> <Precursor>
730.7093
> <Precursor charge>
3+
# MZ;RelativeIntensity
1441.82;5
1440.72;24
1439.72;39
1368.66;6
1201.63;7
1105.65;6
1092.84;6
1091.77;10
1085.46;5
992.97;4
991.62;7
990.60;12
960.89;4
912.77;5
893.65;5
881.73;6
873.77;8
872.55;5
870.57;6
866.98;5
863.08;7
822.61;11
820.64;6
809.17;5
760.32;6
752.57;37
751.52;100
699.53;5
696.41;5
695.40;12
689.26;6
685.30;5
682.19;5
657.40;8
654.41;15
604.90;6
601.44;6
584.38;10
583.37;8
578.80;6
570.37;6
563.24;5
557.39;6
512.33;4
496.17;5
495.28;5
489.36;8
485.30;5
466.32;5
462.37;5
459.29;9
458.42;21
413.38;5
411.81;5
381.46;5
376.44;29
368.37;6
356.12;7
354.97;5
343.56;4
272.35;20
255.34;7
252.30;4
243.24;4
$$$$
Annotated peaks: y2+ at 272.35 | y7++ at 376.44 | y8++ at 411.81 | y4+ at 458.42 | y4+ isotope at 459.29 | b5-NH3+ at 495.28 | b5+ at 512.33 | y5+ at 557.39 | b6+ at 583.37 | y6+ at 654.41 | b7-NH3+ at 695.40 | y7+ at 751.52 | y7+ isotope at 752.57 | y8+ at 822.61 | b9+ at 870.57 | y9+ at 893.65 | y10+ at 990.60 | y10+ isotope at 991.62 | b11+ at 1085.46 | y11+ at 1105.65 | b14+ at 1368.66 | b15+ at 1439.72 | b15+ isotope at 1440.72
Putative IDs:
  VQNVAAESASQDPAAPPVSVPR [very high, 99%]
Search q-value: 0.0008
Source protein: DNA topoisomerase 2-alpha (TOP2A, O42130)
Residues: 1393-1414
Organism: Gallus gallus
Precursor neutral mass: 2189.106 Da
Order not shown by the fragments: V1-A5, E7-A9, S10-Q11, S19-V20, P21-R22

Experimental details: The biological source of the sample is Gallus gallus. The protein sample was treated with trypsin for digestion. Spectra were acquired on LTQ Orbitrap Velos. Fragment masses are of low resolution, good to about 0.5 m/z.